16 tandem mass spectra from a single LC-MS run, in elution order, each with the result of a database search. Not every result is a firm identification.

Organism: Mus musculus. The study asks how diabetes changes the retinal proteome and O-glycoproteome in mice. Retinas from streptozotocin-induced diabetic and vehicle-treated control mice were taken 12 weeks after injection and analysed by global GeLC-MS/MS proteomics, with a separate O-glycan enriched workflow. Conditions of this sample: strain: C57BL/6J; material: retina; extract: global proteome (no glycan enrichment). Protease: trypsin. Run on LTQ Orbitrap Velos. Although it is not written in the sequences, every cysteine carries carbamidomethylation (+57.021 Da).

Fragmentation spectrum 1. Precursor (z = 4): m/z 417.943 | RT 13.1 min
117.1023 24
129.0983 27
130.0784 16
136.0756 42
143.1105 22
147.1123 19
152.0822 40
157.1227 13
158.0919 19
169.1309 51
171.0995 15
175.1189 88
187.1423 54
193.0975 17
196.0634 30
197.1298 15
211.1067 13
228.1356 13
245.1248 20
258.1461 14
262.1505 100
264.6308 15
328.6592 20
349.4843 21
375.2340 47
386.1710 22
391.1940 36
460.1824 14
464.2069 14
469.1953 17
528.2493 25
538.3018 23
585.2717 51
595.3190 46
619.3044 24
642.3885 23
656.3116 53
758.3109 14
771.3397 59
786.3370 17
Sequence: (ac)-HNERQDDHGYISR
Certainty: 0.85
Bonds covered: 6 of 12
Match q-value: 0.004
Stretches of unproven order: H1-D7
Fragment matches: y1 at 175.1189; y2 at 262.1505; y3 at 375.2340; y4 at 538.3018; y5 at 595.3190; b7++ at 469.1953; y1-NH3 at 158.0919; y2-NH3 at 245.1248; b7-H2O++ at 460.1824; a1 at 152.0822; int NERQ at 528.2493; imm Y at 136.0756

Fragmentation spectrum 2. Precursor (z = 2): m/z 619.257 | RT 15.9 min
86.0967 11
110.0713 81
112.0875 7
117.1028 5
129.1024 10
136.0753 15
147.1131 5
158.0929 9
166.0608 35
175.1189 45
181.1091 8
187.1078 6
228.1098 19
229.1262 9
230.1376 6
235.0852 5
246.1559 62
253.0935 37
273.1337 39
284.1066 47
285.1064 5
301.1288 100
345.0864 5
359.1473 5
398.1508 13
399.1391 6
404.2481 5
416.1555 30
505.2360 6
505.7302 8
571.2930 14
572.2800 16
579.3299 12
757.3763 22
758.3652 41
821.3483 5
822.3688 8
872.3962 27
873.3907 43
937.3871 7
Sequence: YHDWGAM(ox)N(deam)AR
Certainty: 0.45
Fragment matches: y1 at 175.1189; y2 at 246.1559; y8 at 937.3871; b2 at 301.1288; b3 at 416.1555; y1-NH3 at 158.0929; y2-NH3 at 229.1262; y6-CH4SO at 572.2800; y8-CH4SO at 873.3907; b3-H2O at 398.1508; a2 at 273.1337; int HD at 253.0935; imm H at 110.0713; imm R-NH3 at 112.0875; imm Y at 136.0753

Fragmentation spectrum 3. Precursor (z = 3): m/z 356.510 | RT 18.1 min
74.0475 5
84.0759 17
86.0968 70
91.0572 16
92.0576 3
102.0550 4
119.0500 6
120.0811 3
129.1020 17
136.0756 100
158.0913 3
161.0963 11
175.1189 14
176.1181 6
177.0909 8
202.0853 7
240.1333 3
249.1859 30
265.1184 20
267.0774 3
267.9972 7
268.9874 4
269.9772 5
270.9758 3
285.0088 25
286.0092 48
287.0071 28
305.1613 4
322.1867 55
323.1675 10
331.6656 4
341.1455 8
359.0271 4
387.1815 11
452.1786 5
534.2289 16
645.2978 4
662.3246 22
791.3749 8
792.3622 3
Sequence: IYEKD(-h2o)DFR
Certainty: 0.45
Runners-up: IYEKDD(-h2o)FR, probability 0.45
Fragment matches (first sequence): y1 at 175.1189; y2 at 322.1867; y4 at 534.2289; y5 at 662.3246; y5++ at 331.6656; y1-NH3 at 158.0913; y2-NH3 at 305.1613; y5-NH3 at 645.2978; y6-H2O++ at 387.1815; int KD(-h2o)D at 341.1455; imm L/I at 86.0968; imm E at 102.0550; imm F at 120.0811; imm Y at 136.0756

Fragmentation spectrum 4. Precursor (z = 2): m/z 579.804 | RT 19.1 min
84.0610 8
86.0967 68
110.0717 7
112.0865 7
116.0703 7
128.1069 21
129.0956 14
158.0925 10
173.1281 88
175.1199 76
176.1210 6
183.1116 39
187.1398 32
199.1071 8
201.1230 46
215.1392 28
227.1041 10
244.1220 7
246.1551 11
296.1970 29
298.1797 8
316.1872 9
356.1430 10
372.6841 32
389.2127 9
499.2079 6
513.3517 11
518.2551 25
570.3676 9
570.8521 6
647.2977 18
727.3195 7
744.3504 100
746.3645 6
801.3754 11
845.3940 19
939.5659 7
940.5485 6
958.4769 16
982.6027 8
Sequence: VTLTPEEE(me)AR
Certainty: 0.85
Bonds covered: 8 of 9
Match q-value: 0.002
Stretches of unproven order: V1-T2
Fragment matches: y1 at 175.1199; y2 at 246.1551; y3 at 389.2127; y4 at 518.2551; y5 at 647.2977; y6 at 744.3504; y7 at 845.3940; y8 at 958.4769; b2 at 201.1230; y1-NH3 at 158.0925; y6-NH3 at 727.3195; b2-H2O at 183.1116; b3-H2O at 296.1970; a2 at 173.1281; int TP at 199.1071; int TL at 215.1392; int PE at 227.1041; int TLT at 316.1872; int PEE at 356.1430; imm L/I at 86.0967; imm R-NH3 at 112.0865; y1 isotope at 176.1210

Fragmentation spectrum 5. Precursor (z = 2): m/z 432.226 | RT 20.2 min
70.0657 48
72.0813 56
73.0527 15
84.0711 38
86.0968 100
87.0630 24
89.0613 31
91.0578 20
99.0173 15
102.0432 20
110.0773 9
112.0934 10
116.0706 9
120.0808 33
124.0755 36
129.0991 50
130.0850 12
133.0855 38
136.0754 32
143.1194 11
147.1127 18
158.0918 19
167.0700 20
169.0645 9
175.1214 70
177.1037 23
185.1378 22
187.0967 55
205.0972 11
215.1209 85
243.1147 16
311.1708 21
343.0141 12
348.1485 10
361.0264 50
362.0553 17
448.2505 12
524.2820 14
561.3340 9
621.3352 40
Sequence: none found

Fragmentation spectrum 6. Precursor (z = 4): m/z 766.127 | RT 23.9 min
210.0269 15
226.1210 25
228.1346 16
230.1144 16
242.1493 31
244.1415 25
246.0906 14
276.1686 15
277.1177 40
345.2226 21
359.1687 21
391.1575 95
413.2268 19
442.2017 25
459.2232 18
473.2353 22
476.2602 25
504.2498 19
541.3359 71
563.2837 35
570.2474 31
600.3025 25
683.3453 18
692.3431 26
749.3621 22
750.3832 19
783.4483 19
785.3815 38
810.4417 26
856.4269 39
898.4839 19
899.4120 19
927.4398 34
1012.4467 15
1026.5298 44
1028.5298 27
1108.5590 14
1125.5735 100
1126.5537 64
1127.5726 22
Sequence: LQTQEPLPAGSEQLAN(deam)GSNPTAAEDKHTR
Certainty: 0.40
Runners-up: LQTQEPLPAGSEQ(deam)LANGSNPTAAEDKHTR, probability 0.40; LQTQEPLPAGSEQLANGSNPTAAEDKHTR picked at isotope +1, probability 0.05
Fragment matches (first sequence): y2 at 276.1686; y3 at 413.2268; y6 at 785.3815; y7 at 856.4269; y9 at 1028.5298; y10 at 1125.5735; y10++ at 563.2837; y13++ at 692.3431; y22++ at 1126.5537; b2 at 242.1493; b5 at 600.3025; b7 at 810.4417; y10-NH3 at 1108.5590; y13-H2O++ at 683.3453; int PAG at 226.1210

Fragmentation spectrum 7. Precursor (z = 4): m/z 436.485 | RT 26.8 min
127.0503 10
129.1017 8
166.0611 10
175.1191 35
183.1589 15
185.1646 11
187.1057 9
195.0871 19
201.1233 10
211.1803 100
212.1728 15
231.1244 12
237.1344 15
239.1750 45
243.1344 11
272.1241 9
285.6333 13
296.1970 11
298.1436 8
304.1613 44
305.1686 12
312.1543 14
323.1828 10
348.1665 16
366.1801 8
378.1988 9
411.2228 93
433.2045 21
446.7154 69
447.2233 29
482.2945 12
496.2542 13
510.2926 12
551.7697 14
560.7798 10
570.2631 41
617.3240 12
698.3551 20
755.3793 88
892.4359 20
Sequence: (+26)-VLGDVIEVHGKHEER
Certainty: 0.85
Bonds covered: 13 of 14
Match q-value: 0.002
Stretches of unproven order: V1-L2
Fragment matches: y1 at 175.1191; y2 at 304.1613; y3 at 433.2045; y4 at 570.2631; y4++ at 285.6333; y5 at 698.3551; y6 at 755.3793; y6++ at 378.1988; y7 at 892.4359; y8++ at 496.2542; y9++ at 560.7798; y10++ at 617.3240; b2 at 239.1750; b3 at 296.1970; b4 at 411.2228; b5 at 510.2926; y9-H2O++ at 551.7697; a2 at 211.1803; a5 at 482.2945; int HG at 195.0871; int VH at 237.1344; int IE at 243.1344; int GDV at 272.1241; int HGK at 323.1828; int EVH-H2O at 348.1665; int EVH at 366.1801

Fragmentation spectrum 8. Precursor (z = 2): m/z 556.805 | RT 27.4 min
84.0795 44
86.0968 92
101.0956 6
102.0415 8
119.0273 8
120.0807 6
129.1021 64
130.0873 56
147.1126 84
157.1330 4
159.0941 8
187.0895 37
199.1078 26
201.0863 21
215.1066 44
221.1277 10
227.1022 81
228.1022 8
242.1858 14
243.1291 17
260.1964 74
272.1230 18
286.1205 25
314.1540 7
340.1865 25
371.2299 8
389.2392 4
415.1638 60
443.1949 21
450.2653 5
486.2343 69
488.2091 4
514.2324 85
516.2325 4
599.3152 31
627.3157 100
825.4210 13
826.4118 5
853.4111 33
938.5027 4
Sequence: M(ox)IAE(-h2o)AIPELK
Certainty: 0.70
Fragment matches: y1 at 147.1126; y2 at 260.1964; y3 at 389.2392; b4 at 443.1949; b5 at 514.2324; b6 at 627.3157; b8 at 853.4111; y1-H2O at 129.1021; y1-NH3 at 130.0873; y2-H2O at 242.1858; y3-H2O at 371.2299; b3-H2O at 314.1540; a5 at 486.2343; a8 at 825.4210; int PE-CO at 199.1078; int PE at 227.1022; int IPE at 340.1865; imm K-NH3 at 84.0795; imm L/I at 86.0968

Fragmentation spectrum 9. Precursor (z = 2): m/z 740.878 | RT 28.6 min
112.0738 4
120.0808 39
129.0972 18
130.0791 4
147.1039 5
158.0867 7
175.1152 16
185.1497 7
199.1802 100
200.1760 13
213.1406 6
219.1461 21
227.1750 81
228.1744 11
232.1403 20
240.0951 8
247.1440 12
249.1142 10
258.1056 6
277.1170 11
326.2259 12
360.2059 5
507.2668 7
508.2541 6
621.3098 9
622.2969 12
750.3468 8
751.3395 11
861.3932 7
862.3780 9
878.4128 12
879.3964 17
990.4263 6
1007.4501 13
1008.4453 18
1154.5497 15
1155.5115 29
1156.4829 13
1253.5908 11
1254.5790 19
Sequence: LIVFEQEN(deam)FQGR
Certainty: 0.70
Runners-up: LIVFEQENFQ(deam)GR, probability 0.20
Fragment matches (first sequence): y2 at 232.1403; y3 at 360.2059; y4 at 507.2668; y5 at 622.2969; y6 at 751.3395; y7 at 879.3964; y8 at 1008.4453; y9 at 1155.5115; y10 at 1254.5790; b2 at 227.1750; y7-H2O at 861.3932; y7-NH3 at 862.3780; y8-H2O at 990.4263; a2 at 199.1802; int VF at 247.1440; int FE at 277.1170; imm F at 120.0808

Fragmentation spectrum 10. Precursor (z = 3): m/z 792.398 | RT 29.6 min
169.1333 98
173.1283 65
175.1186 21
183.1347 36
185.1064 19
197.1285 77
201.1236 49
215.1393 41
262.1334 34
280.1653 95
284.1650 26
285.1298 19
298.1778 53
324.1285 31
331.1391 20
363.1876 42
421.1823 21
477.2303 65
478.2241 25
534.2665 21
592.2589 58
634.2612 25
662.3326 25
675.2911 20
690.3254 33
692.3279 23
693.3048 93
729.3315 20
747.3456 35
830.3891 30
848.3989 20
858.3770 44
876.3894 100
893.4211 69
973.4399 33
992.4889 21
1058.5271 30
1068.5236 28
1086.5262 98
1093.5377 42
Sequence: EIYFHGEPIPVTVTVTN(deam)NTDK
Certainty: 0.75
Runners-up: EIYFHGEPIPVTVTVTNN(deam)TDK, probability 0.25
Fragment matches (first sequence): y3 at 363.1876; y4 at 477.2303; y5 at 592.2589; y6 at 693.3048; y8 at 893.4211; y9 at 992.4889; y10 at 1093.5377; b5 at 690.3254; b6 at 747.3456; b7 at 876.3894; b8 at 973.4399; b9 at 1086.5262; y6-H2O at 675.2911; b6-H2O at 729.3315; b7-H2O at 858.3770; b8-H2O++ at 478.2241; b9-H2O at 1068.5236; a2 at 215.1393; a5 at 662.3326; a7 at 848.3989; a9 at 1058.5271; int PV-CO at 169.1333; int VT-CO at 173.1283; int PV at 197.1285; int VT at 201.1236; int PVT-H2O at 280.1653; int PVT at 298.1778; int HGE at 324.1285; int HGEP at 421.1823

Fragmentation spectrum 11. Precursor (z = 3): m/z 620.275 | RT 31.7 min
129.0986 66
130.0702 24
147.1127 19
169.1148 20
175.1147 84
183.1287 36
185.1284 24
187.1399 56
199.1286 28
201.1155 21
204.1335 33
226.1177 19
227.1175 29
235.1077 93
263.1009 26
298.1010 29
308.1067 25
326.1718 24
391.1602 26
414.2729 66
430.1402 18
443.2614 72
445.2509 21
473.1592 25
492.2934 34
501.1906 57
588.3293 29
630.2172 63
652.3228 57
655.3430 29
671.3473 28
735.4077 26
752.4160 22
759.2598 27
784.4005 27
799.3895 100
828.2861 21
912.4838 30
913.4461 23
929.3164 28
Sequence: M(ox)E(-h2o)GNAEESTLFCFAVR
Certainty: 0.25
Runners-up: M(ox)EGNAE(-h2o)ESTLFCFAVR, probability 0.05
Fragment matches (first sequence): y4 at 492.2934; y5 at 652.3228; y6 at 799.3895; y7 at 912.4838; b4 at 430.1402; b6 at 630.2172; b7 at 759.2598; b8-H2O at 828.2861

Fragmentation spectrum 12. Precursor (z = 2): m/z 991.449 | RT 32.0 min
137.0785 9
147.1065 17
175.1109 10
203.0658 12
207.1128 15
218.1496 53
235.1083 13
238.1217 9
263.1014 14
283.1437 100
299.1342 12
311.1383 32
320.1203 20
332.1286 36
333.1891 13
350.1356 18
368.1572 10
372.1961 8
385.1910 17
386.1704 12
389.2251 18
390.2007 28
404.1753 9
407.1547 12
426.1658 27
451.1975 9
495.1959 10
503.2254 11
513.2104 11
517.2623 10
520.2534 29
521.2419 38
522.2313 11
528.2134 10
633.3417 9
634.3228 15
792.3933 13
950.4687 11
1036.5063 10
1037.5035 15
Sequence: YFDSFGDLSSASAIMGN(deam)AK
Certainty: 0.98
Bonds covered: 9 of 18
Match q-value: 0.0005
Stretches of unproven order: Y1-F2, S4-L8, S10-A11, S12-A13, G16-N17, A18-K19
Fragment matches: y2 at 218.1496; y4 at 390.2007; y5 at 521.2419; y6 at 634.3228; y8 at 792.3933; y10 at 950.4687; y11 at 1037.5035; b2 at 311.1383; b3 at 426.1658; b4-H2O at 495.1959; a2 at 283.1437; int DS at 203.0658; int SF-CO at 207.1128; int SF at 235.1083; int FD at 263.1014; int FDS at 350.1356; int DSFG at 407.1547

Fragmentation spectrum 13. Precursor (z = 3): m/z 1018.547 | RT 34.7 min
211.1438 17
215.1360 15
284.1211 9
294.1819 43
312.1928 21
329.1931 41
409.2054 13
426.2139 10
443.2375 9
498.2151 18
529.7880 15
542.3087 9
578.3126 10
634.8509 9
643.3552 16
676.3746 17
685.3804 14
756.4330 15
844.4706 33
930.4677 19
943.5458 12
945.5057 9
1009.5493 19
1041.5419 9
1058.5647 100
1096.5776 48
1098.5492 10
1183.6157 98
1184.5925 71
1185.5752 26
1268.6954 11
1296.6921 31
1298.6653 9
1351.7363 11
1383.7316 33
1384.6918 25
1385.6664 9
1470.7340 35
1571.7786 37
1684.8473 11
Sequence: KYRIPADVDPLTITSSLSSD(-h2o)GVLTVNGPR
Certainty: 0.85
Bonds covered: 18 of 28
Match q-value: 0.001
Stretches of unproven order: K1-D7, D20-V22, G27-R29
Fragment matches: y3 at 329.1931; y4 at 443.2375; y5 at 542.3087; y6 at 643.3552; y7 at 756.4330; y10 at 1009.5493; y11 at 1096.5776; y12 at 1183.6157; y13 at 1296.6921; y14 at 1383.7316; y15 at 1470.7340; y16 at 1571.7786; b7 at 844.4706; b8 at 943.5458; b9 at 1058.5647; b9++ at 529.7880; b10++ at 578.3126; b11 at 1268.6954; b11++ at 634.8509; b12++ at 685.3804; y4-NH3 at 426.2139; b9-NH3 at 1041.5419; b12-H2O at 1351.7363; b12-H2O++ at 676.3746; int IP at 211.1438; int PLT-H2O at 294.1819; int PLT at 312.1928

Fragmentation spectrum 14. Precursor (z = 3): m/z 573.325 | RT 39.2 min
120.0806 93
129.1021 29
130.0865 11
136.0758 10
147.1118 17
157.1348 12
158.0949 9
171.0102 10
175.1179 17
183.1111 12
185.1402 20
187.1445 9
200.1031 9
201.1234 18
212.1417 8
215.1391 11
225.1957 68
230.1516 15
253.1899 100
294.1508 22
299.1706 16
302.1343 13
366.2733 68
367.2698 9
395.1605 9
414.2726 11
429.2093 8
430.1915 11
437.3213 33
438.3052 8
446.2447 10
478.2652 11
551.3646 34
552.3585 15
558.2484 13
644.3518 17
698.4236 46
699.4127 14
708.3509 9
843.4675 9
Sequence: (+26)-ILLANFLAQTEALM(ox)K
Certainty: 0.90
Bonds covered: 8 of 14
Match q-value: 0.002
Stretches of unproven order: I1-L2, A4-N5, L7-Q9, T10-E11, A12-L13
Fragment matches: y1 at 147.1118; y2 at 294.1508; y4 at 478.2652; y6 at 708.3509; b2 at 253.1899; b3 at 366.2733; b5 at 551.3646; b6 at 698.4236; y1-H2O at 129.1021; y1-NH3 at 130.0865; a2 at 225.1957; int AQ at 200.1031; int LAN at 299.1706; int TEA at 302.1343; int AQTE at 430.1915; imm F at 120.0806

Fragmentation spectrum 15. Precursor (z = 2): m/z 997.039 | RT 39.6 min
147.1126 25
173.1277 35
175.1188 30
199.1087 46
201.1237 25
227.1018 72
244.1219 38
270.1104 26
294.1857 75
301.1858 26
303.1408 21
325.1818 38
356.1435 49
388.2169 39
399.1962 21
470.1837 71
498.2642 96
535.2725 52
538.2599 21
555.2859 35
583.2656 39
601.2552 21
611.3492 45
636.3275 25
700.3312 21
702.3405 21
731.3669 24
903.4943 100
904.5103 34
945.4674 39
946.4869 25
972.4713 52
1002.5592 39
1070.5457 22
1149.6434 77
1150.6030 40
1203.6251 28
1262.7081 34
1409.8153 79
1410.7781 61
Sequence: PEENIFLFVPNLIGYAR picked at isotope +1
Certainty: 0.99
Bonds covered: 9 of 16
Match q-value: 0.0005
Stretches of unproven order: P1-E2, P10-A16
Fragment matches: y1 at 175.1188; y8 at 903.4943; y9 at 1002.5592; y10 at 1149.6434; y11 at 1262.7081; y12 at 1409.8153; b2 at 227.1018; b3 at 356.1435; b4 at 470.1837; b5 at 583.2656; b8-H2O at 972.4713; a2 at 199.1087; int PNL at 325.1818

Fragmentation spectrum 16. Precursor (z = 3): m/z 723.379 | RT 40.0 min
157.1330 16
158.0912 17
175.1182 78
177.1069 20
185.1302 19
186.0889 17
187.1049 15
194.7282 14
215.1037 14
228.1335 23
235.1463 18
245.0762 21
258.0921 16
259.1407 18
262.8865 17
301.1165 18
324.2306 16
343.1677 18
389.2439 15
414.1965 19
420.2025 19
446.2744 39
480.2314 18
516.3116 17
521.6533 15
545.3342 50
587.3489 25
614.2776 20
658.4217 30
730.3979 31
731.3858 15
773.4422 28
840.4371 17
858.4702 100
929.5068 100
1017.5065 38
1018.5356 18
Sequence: ALINADELANDVAGAE(me)ALLDR
Certainty: 0.40
Fragment matches: y1 at 175.1182; y4 at 516.3116; y5 at 587.3489; y6 at 730.3979; y8 at 858.4702; y9 at 929.5068; b2 at 185.1302; b8 at 840.4371; y1-NH3 at 158.0912; a2 at 157.1330; int DV-CO at 187.1049; int DV at 215.1037; int IN at 228.1335; int DE at 245.0762; int INAD at 414.1965